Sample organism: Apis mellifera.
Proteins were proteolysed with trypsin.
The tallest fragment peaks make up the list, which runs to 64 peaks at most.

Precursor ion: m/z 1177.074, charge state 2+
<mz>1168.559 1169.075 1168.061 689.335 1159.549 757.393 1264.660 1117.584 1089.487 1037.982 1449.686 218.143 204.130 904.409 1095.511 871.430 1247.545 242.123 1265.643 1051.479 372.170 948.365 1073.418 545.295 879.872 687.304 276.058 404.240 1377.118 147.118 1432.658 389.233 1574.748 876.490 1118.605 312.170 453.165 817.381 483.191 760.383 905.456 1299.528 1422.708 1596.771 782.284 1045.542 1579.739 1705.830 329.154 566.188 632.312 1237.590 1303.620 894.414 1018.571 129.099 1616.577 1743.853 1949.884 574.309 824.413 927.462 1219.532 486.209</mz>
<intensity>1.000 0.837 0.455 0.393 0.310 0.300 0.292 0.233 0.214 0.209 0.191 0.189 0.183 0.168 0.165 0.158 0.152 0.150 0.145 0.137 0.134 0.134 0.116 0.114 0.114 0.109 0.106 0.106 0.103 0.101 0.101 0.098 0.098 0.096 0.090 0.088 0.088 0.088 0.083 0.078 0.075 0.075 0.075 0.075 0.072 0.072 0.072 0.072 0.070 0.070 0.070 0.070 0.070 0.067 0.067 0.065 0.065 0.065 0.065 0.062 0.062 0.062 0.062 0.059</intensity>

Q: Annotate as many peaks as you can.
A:
y1	147.12
y2	218.14
y3	404.24
y5	632.31
y6	689.34
y7	760.38
y8	817.38
y9	904.41
y11	1089.49
y15	1596.77
b3	389.23
b4	545.30
b6	757.39
b7	871.43
b9	1117.58
b10	1264.66
b12	1449.69
b18	1949.88
y1-H2O	129.10
y12-NH3	1219.53
y15-NH3	1579.74
b11-H2O	1303.62
b12-NH3	1432.66
b15-NH3++	824.41
b20-NH3++	1095.51
p-H2O++	1168.06
p-NH3++	1168.56
int(NWA)	372.17
int(NNWA)	486.21
b9 M+1	1118.61
p-NH3++ M+1	1169.08
b10 M+1	1265.64

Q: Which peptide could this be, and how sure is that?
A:
1) QIFRPDNFVFGQSGAGNNWAK	99%